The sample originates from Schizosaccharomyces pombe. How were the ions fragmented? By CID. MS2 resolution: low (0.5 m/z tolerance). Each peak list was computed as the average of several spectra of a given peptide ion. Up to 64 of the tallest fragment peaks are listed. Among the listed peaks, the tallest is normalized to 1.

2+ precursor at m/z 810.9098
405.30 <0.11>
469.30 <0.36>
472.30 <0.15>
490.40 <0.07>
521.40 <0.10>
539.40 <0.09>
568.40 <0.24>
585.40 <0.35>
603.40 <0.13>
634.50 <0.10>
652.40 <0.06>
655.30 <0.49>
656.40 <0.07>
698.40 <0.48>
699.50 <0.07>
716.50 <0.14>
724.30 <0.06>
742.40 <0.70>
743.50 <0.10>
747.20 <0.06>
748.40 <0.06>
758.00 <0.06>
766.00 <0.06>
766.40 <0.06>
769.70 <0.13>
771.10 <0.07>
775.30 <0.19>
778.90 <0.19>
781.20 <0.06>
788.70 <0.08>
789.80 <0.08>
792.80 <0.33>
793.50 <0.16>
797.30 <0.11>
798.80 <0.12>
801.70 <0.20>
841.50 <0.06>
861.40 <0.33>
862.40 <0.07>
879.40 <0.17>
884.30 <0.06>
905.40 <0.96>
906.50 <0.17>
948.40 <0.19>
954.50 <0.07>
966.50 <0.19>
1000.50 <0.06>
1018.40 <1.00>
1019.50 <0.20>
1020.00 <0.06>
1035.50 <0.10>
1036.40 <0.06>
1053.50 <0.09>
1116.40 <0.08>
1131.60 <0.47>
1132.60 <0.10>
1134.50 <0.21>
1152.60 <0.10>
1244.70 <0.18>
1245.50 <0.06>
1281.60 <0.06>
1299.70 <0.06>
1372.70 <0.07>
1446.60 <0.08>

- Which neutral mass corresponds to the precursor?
  The value is 1619.805 Da, the product of (m/z − 1.00728) and 2.

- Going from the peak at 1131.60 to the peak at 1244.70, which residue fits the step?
  Peak-to-peak difference 113.10; matches leucine or isoleucine (L/I), residue mass 113.08.

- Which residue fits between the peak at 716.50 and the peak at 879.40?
  Subtraction gives 162.90, which matches the residue mass of tyrosine (Y) (163.06).

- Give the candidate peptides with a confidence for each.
  M(ox)TGALILYSSVFM(ox)R (confidence 0.99)

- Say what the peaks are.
  y3 at 469.30 | b5-H2O at 472.30 | b5 at 490.40 | y4 at 568.40 | b6-H2O at 585.40 | b6 at 603.40 | y5 at 655.30 | y5 isotope at 656.40 | b7-H2O at 698.40 | b7-H2O isotope at 699.50 | b7 at 716.50 | y6-H2O at 724.30 | y6 at 742.40 | y6 isotope at 743.50 | precursor-H2O^2+ at 801.70 | b8-H2O at 861.40 | b8-H2O isotope at 862.40 | b8 at 879.40 | y7 at 905.40 | y7 isotope at 906.50 | b9-H2O at 948.40 | b9 at 966.50 | y8-H2O at 1000.50 | y8 at 1018.40 | y8 isotope at 1019.50 | b10-H2O at 1035.50 | b10-H2O isotope at 1036.40 | b10 at 1053.50 | y9 at 1131.60 | y9 isotope at 1132.60 | b11-H2O at 1134.50 | b11 at 1152.60 | y10 at 1244.70 | y10 isotope at 1245.50 | b12-H2O at 1281.60 | b12 at 1299.70 | y12 at 1372.70 | b13 at 1446.60

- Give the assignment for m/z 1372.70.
  The annotation at m/z 1372.70 is y12, which stands for the last 12 residues (GALILYSSVFMR), charge 1+.

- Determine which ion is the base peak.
  Peak at m/z 1018.40, assigned y8: the last 8 residues (LYSSVFMR), charge 1+.

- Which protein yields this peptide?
  Probable mitochondrial pyruvate carrier 1 (mpc1, O74847), residues 65 to 78.